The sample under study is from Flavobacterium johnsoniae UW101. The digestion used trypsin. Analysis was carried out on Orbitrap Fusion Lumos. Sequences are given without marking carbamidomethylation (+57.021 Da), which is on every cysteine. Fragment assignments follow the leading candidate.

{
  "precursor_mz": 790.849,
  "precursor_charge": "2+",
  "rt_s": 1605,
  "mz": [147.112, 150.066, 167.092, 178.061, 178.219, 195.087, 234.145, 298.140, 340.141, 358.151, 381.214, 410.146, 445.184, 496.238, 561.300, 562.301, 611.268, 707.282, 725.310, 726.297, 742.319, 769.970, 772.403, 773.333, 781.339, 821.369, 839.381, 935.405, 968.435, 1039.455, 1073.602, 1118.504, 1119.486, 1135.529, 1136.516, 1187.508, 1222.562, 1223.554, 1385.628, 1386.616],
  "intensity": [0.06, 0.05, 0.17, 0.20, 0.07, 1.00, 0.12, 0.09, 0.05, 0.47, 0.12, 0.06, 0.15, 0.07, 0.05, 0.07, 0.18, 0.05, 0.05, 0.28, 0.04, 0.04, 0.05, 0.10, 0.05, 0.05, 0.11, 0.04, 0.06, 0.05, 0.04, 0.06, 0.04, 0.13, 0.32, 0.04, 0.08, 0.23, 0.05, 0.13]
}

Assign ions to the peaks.
147.112 y1+ +K, 234.145 y2+ +S, 381.214 y3+ +F, 496.238 y4+ +D, 611.268 y5+ +D, 726.297 y6+ +N[+0.9840], 839.381 y7+ +I, 968.435 y8+ +E, 1039.455 y9+ +A, 1136.516 y10+ +P, 1223.554 y11+ +S, 1386.616 y12+ +Y, 195.087 b2+ +GH, 358.151 b3+ +Y, 445.184 b4+ +S, 742.319 b7+ +PAE, 821.369 y7-H2O+, 1118.504 y10-H2O+, 1119.486 y10-NH3+, 340.141 b3-H2O+, 167.092 a2+, 298.140 int. PAE

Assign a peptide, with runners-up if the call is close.
GHYSPAEIN[+0.9840]DDFSK
Assignment confidence: confident

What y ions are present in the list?
y1, y2, y3, y4, y5, y6, y7, y8, y9, y10, y11 and y12.

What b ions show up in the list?
b2, b3, b4 and b7.

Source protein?
Carboxyl-terminal processing peptidase-1 (Fjoh_1430, A5FK03), residues 57 to 70.